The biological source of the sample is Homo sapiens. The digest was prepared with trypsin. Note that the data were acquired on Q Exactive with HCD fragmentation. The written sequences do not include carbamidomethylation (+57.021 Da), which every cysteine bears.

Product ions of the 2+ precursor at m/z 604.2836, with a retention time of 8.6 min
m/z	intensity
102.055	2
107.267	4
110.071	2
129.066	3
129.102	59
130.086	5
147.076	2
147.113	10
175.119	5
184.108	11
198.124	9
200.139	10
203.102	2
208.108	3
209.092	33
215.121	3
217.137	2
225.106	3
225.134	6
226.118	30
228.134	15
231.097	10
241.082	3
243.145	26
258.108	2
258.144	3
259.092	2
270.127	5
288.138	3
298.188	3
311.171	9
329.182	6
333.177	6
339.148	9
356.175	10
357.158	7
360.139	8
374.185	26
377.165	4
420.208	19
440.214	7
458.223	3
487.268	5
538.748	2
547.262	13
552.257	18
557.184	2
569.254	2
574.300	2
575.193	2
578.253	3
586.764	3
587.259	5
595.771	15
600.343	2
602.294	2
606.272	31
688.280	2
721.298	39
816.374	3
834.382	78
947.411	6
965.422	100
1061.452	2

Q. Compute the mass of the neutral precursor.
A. With 1.00728 as the proton mass, (m/z − 1.00728) × 2 = 1206.553 Da.

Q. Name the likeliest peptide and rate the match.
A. NKMIDGESGEK
Confidence: almost certain, 99%

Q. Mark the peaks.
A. 102.055 is Imm-E | 129.102 is y1-H2O | 130.086 is y1-NH3 | 147.113 is y1 | 225.134 is b2-H2O | 226.118 is b2-NH3 | 243.145 is b2 | 258.144 is y2-H2O | 333.177 is y3 | 356.175 is b3-H2O | 357.158 is b3-NH3 | 374.185 is b3 | 420.208 is y4 | 487.268 is b4 | 538.748 is y10-NH3^2+ | 547.262 is y10^2+ | 574.300 is a5 | 595.771 is prec-NH3^2+ | 602.294 is b5 | 606.272 is y6 | 721.298 is y7 | 816.374 is y8-H2O | 834.382 is y8 | 947.411 is y9-H2O | 965.422 is y9 | 1061.452 is b10

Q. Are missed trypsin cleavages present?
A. 1 missed: after K2.

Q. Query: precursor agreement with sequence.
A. Compared with the calculated m/z (604.2848), the error amounts to -2.0 ppm.

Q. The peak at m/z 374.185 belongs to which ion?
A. The ion b3 gives the peak at m/z 374.185; it corresponds to the first 3 residues (NKM), charge 1+.